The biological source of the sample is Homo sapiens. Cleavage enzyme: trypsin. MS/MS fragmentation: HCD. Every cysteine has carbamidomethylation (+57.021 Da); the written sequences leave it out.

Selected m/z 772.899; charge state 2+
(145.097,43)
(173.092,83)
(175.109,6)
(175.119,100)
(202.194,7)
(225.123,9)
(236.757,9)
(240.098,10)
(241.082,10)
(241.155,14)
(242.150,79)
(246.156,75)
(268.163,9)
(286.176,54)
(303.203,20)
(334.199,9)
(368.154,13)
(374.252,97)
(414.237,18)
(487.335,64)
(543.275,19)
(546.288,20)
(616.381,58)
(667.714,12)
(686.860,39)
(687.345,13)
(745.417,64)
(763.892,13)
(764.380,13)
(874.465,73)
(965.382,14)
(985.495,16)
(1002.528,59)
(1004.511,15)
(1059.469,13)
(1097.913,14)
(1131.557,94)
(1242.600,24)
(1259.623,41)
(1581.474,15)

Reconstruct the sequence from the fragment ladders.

The precursor ion (m/z 772.899, charge 2+) has a neutral mass of 1543.783 Da.

The y series goes from the C-terminus, and its starting value is water plus a proton (19.018):
y1 175.119: +156.101 = R
y2 246.156: +71.037 = A
y3 374.252: +128.096 = K
y4 487.335: +113.083 = L/I
y5 616.381: +129.046 = E
y6 745.417: +129.036 = E
y7 874.465: +129.048 = E
y8 1002.528: +128.063 = Q
y9 1131.557: +129.029 = tentatively E
y10 1259.623: +128.066 = Q
From the last y ion to the intact peptide (MH+): 285.17 = a gap that fits V + W (order open)

Starting from a proton (1.007), the b series reads from the N-terminus:
b2 173.092: +172.085 = a gap that fits A + T (order open)
b3 286.176: +113.084 = L/I
b4 414.237: +128.061 = Q
b5 543.275: +129.038 = tentatively E

That gives {172.085}LQ{129.038}QEEELKAR; these steps do not settle the rest. L = Leu or Ile.

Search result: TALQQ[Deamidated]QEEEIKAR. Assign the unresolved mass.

172.085 Da is TA, whose residues add up to 172.085.
129.038 Da is Q[Deamidated], whose residues add up to 129.043.
Calculated mass 1543.784 Da; observed 1543.783 Da.

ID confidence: 0.99
Peak assignments: 145.097 -> a2, 173.092 -> b2, 175.119 -> y1, 242.150 -> internal LQ, 246.156 -> y2, 268.163 -> b3-H2O, 286.176 -> b3, 374.252 -> y3, 414.237 -> b4, 487.335 -> y4, 543.275 -> b5, 616.381 -> y5, 686.860 -> y11^2+, 745.417 -> y6, 763.892 -> precursor-H2O^2+, 764.380 -> precursor-NH3^2+, 874.465 -> y7, 985.495 -> y8-NH3, 1002.528 -> y8, 1131.557 -> y9, 1242.600 -> y10-NH3, 1259.623 -> y10